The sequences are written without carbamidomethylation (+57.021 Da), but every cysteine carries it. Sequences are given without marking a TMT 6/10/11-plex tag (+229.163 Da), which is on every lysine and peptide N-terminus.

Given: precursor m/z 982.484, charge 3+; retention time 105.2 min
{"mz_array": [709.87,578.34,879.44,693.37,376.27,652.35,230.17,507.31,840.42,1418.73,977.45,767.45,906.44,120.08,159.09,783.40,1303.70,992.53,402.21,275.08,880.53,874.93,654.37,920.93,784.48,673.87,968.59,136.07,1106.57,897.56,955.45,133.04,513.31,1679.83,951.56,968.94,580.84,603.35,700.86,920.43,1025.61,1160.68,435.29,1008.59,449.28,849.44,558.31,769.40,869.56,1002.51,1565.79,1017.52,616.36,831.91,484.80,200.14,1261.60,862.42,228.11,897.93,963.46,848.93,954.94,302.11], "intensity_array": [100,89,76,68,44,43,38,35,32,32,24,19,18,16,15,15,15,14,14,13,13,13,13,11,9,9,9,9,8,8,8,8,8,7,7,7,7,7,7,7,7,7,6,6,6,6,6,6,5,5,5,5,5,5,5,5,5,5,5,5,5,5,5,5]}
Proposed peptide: S[Formyl]GRLLLAGYDDFNCNIWDAMK, fairly high
Formula: C125[13C]8H203N31[15N]2O38S2; Monoisotopic mass: 2944.4617 Da; Share of listed intensity explained: 87%; Taxon: Mus musculus; Residues whose order the peaks leave open: S1-G2, Y9-D10
Peak annotations:
376.27	y1 +K
507.31	y2 +M
578.34	y3 +A
693.37	y4 +D
879.44	y5 +W
992.53	y6 +I
1106.57	y7 +N
402.21	b2 +S[Formyl]G
558.31	b3 +R
784.48	b5 +LL
897.56	b6 +L
449.28	b6(2+)
968.59	b7 +A
484.80	b7(2+)
1025.61	b8 +G
513.31	b8(2+)
1303.70	b10 +YD
652.35	b10(2+)
1418.73	b11 +D
709.87	b11(2+)
1565.79	b12 +F
783.40	b12(2+)
1679.83	b13 +N
840.42	b13(2+)
920.43	b14(2+) +C
977.45	b15(2+) +N
862.42	y5-NH3
654.37	b4-NH3
767.45	b5-NH3
880.53	b6-NH3
951.56	b7-NH3
1008.59	b8-NH3
700.86	b11-H2O(2+)
831.91	b13-NH3(2+)
968.94	b15-NH3(2+)
869.56	a6
275.08	internal NC
302.11	internal WD
120.08	Imm-F
133.04	Imm-C(cam)
136.07	Imm-Y
159.09	Imm-W
230.17	tag ion
920.93	b14(2+) isotope

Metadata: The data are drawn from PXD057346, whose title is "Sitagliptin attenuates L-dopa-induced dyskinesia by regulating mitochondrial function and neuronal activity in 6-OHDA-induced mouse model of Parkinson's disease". Taxon: Mus musculus. Enzyme used for proteolysis: trypsin. Tandem mass spectra were obtained on Orbitrap Exploris 240 by means of HCD fragmentation.